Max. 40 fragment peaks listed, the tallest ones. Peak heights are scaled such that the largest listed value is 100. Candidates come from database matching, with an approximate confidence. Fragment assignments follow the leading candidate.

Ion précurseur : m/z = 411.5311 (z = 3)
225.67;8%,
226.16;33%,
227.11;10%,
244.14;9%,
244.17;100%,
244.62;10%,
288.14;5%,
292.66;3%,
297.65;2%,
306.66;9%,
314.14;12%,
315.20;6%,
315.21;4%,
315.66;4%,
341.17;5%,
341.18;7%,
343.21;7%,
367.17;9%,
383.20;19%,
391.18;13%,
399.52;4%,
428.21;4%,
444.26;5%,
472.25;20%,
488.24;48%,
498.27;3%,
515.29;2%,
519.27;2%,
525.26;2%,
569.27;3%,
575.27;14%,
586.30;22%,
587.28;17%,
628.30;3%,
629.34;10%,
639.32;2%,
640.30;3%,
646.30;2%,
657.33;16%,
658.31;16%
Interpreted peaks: 488.24 is y4; 472.25 is b4; 587.28 is b5; 658.31 is b6; 575.27 is y5; 391.18 is y3; 227.11 is b2-17; 244.62 is y4^2+; 244.14 is b2; 341.18 is int. PKD; 343.21 is b3; 288.14 is y5^2+; 444.26 is a4; 428.21 is int. SPKD; 315.21 is a3; 569.27 is b5-18; 640.30 is b6-18; 628.30 is y6-18; 646.30 is y6
Matches:
- SRVEN[Deamidated]ASPKDE [65%]
- SRVENASPKDE selected as M+1 [35%]
Deamidation and a 13C precursor both add about 1 Da.

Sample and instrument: Digestion of the proteins employed trypsin. The fragmentation method was HCD, and the measurements were made on Orbitrap Exploris 480.